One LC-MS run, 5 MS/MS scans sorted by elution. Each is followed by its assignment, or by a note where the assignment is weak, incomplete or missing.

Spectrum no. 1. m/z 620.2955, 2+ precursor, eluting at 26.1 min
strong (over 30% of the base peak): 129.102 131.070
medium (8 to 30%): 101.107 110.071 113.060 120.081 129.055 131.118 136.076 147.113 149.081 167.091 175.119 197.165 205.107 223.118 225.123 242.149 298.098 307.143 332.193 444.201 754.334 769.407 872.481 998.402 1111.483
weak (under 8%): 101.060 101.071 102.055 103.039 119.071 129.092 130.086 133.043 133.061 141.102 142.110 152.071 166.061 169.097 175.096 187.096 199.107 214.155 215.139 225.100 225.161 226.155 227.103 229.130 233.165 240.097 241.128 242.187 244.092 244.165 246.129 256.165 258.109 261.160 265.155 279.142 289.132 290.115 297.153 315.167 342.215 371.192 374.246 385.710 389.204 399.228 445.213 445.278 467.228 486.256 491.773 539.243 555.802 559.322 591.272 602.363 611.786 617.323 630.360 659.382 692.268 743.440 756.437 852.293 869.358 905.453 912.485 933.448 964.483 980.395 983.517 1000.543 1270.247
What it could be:
1. KIEDYFHC[+57.0215]K, 99%
Molecular formula: C56H82N14O16S | Order not fixed by the main ion series: none
Explained peaks: 101.107 -> a1, 102.055 -> immonium E, 110.071 -> immonium H, 120.081 -> immonium F, 129.102 -> y1-H2O, 130.086 -> y1-NH3, 133.043 -> immonium C(cam), 136.076 -> immonium Y, 147.113 -> y1, 225.161 -> b2-NH3, 242.187 -> b2, 289.132 -> y2-H2O, 290.115 -> y2-NH3, 307.143 -> y2, 444.201 -> y3, 467.228 -> b7²⁺, 486.256 -> b4, 591.272 -> y4, 611.786 -> prec-NH3²⁺, 754.334 -> y5, 869.358 -> y6, 905.453 -> a7, 933.448 -> b7, 980.395 -> y7-H2O, 998.402 -> y7, 1111.483 -> y8

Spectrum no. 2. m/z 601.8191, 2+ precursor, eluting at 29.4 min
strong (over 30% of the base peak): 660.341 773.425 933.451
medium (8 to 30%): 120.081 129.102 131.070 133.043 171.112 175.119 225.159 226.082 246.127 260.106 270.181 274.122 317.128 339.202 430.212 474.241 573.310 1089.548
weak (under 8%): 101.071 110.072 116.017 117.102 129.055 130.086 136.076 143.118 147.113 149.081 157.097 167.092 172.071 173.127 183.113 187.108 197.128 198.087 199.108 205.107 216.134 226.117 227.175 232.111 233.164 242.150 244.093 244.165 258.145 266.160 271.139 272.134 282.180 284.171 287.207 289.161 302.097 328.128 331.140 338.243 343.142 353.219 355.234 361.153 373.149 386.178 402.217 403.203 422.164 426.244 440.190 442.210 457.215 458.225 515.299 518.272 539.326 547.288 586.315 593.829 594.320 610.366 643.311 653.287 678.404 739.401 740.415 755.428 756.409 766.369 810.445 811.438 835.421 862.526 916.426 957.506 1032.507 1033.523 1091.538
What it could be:
1. IGVC[+57.0215]ISVANNR, 70%
2. LGVC[+57.0215]ISVANNR, 30%
Explained peaks (best match): 129.102 -> int(GV-CO), 133.043 -> immonium C(cam), 143.118 -> a2, 157.097 -> int(GV), 171.112 -> b2, 175.119 -> y1, 187.108 -> int(SV), 232.111 -> int(VC[+57.0215]-CO), 246.127 -> int(C[+57.0215]I-CO), 258.145 -> int(SVA), 260.106 -> int(VC[+57.0215]), 270.181 -> b3, 272.134 -> y2-NH3, 274.122 -> int(C[+57.0215]I), 289.161 -> y2, 317.128 -> int(GVC[+57.0215]), 343.142 -> int(C[+57.0215]IS-H2O), 361.153 -> int(C[+57.0215]IS), 386.178 -> y3-NH3, 402.217 -> a4, 403.203 -> y3, 430.212 -> b4, 457.215 -> y4-NH3, 458.225 -> y8-H2O²⁺, 474.241 -> y4, 573.310 -> y5, 643.311 -> y6-NH3, 660.341 -> y6, 773.425 -> y7, 916.426 -> y8-NH3, 933.451 -> y8, 1089.548 -> y10

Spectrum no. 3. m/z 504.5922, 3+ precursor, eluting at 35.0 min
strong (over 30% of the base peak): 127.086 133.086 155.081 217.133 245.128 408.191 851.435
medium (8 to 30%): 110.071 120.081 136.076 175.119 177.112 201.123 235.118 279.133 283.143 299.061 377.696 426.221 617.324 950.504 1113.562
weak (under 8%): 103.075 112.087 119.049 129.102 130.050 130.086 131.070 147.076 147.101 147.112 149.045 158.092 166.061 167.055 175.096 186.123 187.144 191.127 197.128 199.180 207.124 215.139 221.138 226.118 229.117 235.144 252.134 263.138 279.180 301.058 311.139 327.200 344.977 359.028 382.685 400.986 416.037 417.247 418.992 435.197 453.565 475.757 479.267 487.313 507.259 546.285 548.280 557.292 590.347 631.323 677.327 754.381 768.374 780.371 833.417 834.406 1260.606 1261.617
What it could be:
1. GPPFYVPHAEIER, 99%
Molecular formula: C71H102N18O19 | Order not fixed by the main ion series: G1-P2, I11-E12
Explained peaks: 110.071 -> immonium H, 112.087 -> immonium R-NH3, 120.081 -> immonium F, 127.086 -> a2, 136.076 -> immonium Y, 155.081 -> b2, 158.092 -> y1-NH3, 175.119 -> y1, 197.128 -> int(VP), 207.124 -> int(PH-CO), 217.133 -> int(PF-CO), 235.118 -> int(PH), 235.144 -> int(YV-CO), 245.128 -> int(PF), 252.134 -> b3, 263.138 -> int(YV), 283.143 -> int(FY-CO), 311.139 -> int(FY), 377.696 -> y6²⁺, 408.191 -> int(PFY), 417.247 -> y3, 426.221 -> y7²⁺, 435.197 -> int(PHAE), 475.757 -> y8²⁺, 507.259 -> int(PFYV), 546.285 -> y4, 548.280 -> y9-H2O²⁺, 557.292 -> y9²⁺, 617.324 -> y5, 677.327 -> int(PHAEIE), 754.381 -> y6, 833.417 -> y7-H2O, 834.406 -> y7-NH3, 851.435 -> y7, 950.504 -> y8, 1113.562 -> y9

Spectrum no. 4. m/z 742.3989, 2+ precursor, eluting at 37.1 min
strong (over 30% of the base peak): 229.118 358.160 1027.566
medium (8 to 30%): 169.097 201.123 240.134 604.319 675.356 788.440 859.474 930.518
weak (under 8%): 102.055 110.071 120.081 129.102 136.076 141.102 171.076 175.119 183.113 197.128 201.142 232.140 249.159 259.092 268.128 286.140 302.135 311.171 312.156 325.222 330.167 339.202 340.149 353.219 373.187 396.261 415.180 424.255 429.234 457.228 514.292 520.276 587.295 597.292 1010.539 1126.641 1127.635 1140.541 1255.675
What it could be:
1. VEEVPAAIAPFQGR, 99%
Molecular formula: C67H106N18O20 | Order not fixed by the main ion series: V1-E2, P10-Q12
Explained peaks: 102.055 -> immonium E, 120.081 -> immonium F, 141.102 -> int(PA-CO), 169.097 -> int(PA), 175.119 -> y1, 197.128 -> int(VP), 201.123 -> a2, 229.118 -> b2, 232.140 -> y2, 240.134 -> int(PAA), 259.092 -> int(EE), 330.167 -> a3, 339.202 -> int(VPAA), 340.149 -> b3-H2O, 353.219 -> int(PAAI), 358.160 -> b3, 373.187 -> int(PFQ), 424.255 -> int(PAAIA), 429.234 -> a4, 457.228 -> b4, 514.292 -> y10²⁺, 587.295 -> y5-NH3, 604.319 -> y5, 675.356 -> y6, 788.440 -> y7, 859.474 -> y8, 930.518 -> y9, 1010.539 -> y10-NH3, 1027.566 -> y10, 1126.641 -> y11, 1127.635 -> y11+i, 1255.675 -> y12

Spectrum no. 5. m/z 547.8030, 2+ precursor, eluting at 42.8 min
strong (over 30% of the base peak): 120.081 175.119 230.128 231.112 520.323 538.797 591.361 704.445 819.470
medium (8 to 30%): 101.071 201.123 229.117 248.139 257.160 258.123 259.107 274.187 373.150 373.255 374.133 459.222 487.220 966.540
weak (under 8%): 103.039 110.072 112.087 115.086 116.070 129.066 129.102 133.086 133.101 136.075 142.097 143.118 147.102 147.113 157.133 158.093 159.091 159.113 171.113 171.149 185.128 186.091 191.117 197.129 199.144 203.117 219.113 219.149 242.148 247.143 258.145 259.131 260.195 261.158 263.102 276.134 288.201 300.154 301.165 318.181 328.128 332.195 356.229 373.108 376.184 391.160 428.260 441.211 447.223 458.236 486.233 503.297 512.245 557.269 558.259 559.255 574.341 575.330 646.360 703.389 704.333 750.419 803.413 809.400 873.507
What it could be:
1. QFDLAFVVR, 99%
Molecular formula: C52H79N13O13 | Order not fixed by the main ion series: none
Explained peaks: 101.071 -> a1, 112.087 -> immonium R-NH3, 120.081 -> immonium F, 157.133 -> int(LA-CO), 158.093 -> y1-NH3, 171.149 -> int(VV-CO), 175.119 -> y1, 185.128 -> int(LA), 191.117 -> int(AF-CO), 199.144 -> int(VV), 201.123 -> int(DL-CO), 219.113 -> int(AF), 219.149 -> int(FV-CO), 229.117 -> int(DL), 247.143 -> int(FV), 248.139 -> a2, 257.160 -> y2-NH3, 258.123 -> b2-H2O, 259.107 -> b2-NH3, 263.102 -> int(FD), 274.187 -> y2, 276.134 -> b2, 300.154 -> int(DLA), 318.181 -> int(AFV), 332.195 -> int(LAF), 356.229 -> y3-NH3, 373.150 -> b3-H2O, 373.255 -> y3, 374.133 -> b3-NH3, 376.184 -> int(FDL), 391.160 -> b3, 447.223 -> int(FDLA), 486.233 -> b4-H2O, 487.220 -> b4-NH3, 503.297 -> y4-NH3, 520.323 -> y4, 538.797 -> prec-H2O²⁺, 557.269 -> b5-H2O, 558.259 -> b5-NH3, 591.361 -> y5, 704.333 -> b6-H2O, 704.445 -> y6, 803.413 -> b7-H2O, 819.470 -> y7, 966.540 -> y8

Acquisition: This one is from Homo sapiens. Sample details: run type: fraction series; strain: MHCC97H; material: cells; health: hepatocellular carcinoma; method: Q Exactive, data-dependent LC-MS/MS. Precursor fragmentation: HCD.